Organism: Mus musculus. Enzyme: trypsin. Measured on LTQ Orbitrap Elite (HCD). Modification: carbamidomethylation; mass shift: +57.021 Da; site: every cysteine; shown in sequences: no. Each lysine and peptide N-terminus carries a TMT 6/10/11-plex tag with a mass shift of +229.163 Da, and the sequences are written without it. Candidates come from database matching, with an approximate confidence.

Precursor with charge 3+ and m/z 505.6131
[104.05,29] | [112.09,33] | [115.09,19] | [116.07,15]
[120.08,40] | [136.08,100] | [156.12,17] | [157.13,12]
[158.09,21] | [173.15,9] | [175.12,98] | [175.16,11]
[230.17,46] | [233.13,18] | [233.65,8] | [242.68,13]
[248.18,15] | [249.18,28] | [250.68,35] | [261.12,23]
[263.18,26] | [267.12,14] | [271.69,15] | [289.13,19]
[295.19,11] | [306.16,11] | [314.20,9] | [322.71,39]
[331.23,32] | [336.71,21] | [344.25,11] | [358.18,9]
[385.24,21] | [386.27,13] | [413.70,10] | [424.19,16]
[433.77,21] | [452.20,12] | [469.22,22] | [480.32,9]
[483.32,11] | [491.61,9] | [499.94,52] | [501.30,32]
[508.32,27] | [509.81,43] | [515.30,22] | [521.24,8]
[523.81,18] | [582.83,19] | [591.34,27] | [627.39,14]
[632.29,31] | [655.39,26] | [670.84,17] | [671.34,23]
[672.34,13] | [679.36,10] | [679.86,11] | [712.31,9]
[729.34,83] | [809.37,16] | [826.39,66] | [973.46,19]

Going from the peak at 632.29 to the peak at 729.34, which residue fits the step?
The gap is 97.05, which matches proline (P), residue mass 97.05.

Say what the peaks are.
y1 +R	175.12
y2 +M	306.16
y3 +Y	469.22
y4 +Y	632.29
y5 +P	729.34
y6 +P	826.39
y6²⁺	413.70
y7 +F	973.46
b1 +R	386.27
b2²⁺ +R	271.69
b6²⁺	523.81
y1-NH3	158.09
y2-NH3	289.13
y3-NH3	452.20
y5-NH3	712.31
y6-NH3	809.37
b2-NH3²⁺	263.18
b3-NH3²⁺	336.71
b4-NH3²⁺	385.24
b5-NH3²⁺	433.77
b6-NH3²⁺	515.30
precursor-NH3³⁺	499.94
int(PY-CO)	233.13
int(PY)	261.12
int(PPY)	358.18
int(PYY)	424.19
int(PPYY)	521.24
imm. M	104.05
imm. R-NH3	112.09
imm. F	120.08
imm. Y	136.08
intact tag	230.17

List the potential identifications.
RRFPPYYMR (prob. 99%)

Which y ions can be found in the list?
y1, y2, y3, y4, y5, y6 and y7.

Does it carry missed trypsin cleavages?
The number of missed sites is 2: after R1 and R2.